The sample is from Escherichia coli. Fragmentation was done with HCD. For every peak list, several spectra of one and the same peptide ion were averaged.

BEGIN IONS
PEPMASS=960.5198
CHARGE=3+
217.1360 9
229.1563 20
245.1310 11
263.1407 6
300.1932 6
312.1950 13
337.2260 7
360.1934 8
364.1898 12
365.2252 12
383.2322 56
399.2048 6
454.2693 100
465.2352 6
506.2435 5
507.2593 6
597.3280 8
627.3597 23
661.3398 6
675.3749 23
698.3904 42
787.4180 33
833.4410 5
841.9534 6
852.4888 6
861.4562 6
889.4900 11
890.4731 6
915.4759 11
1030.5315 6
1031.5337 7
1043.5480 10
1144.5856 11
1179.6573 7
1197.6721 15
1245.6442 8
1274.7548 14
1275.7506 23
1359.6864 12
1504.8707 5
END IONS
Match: EKGLDNKWLIPLLNTTQQPALAEMR [90%]
Modifications: none
Elemental formula: C128H211N35O38S
Matched intensity: 24%
Cleavages seen: 8 of 24
From protein: Dipeptidyl carboxypeptidase (dcp, P24171)
Location: 210-234
Protein's organism: Escherichia coli
Order not fixed by the main ion series: E1-I10, P11-L13, P19-L21, A22-R25
Assignments: 506.24 (y4); 787.42 (y7); 915.48 (y8); 1043.55 (y9); 1144.59 (y10); 1245.64 (y11); 1359.69 (y12); 841.95 (y15²⁺); 1197.67 (b10); 833.44 (y15-NH3²⁺); 889.49 (y16-H2O²⁺); 263.14 (b5-H2O²⁺); 1179.66 (b10-H2O)